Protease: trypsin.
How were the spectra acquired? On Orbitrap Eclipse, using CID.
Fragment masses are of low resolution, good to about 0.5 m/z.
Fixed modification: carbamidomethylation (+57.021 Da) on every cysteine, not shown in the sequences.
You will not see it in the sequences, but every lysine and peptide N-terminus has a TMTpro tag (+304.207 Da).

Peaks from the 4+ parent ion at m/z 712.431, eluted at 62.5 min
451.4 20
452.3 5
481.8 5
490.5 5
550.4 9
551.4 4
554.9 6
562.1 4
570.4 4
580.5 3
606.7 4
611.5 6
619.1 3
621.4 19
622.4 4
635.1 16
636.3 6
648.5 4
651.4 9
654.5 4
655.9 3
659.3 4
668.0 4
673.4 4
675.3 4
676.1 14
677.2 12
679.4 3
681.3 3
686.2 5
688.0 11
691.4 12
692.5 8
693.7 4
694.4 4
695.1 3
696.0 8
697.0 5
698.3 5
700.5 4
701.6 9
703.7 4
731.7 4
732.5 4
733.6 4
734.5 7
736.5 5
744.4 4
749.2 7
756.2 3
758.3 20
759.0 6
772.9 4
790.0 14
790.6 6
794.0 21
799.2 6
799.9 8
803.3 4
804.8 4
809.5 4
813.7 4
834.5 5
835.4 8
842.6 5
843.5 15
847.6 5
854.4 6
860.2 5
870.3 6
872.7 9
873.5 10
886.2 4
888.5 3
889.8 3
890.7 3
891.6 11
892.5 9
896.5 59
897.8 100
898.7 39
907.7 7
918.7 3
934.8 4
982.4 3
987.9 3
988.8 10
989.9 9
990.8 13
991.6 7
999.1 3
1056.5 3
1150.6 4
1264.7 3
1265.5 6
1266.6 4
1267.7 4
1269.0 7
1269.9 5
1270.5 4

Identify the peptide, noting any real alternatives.
KLEELELDEQQKK [firm]

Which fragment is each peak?
451.4: y_1
452.3: y_1 iso1
635.1: y_5(2+)
676.1: b_6(2+)
790.0: b_8(2+)

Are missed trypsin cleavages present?
The number of missed sites is 2: after K1 and K12.

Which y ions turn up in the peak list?
y1 and y5.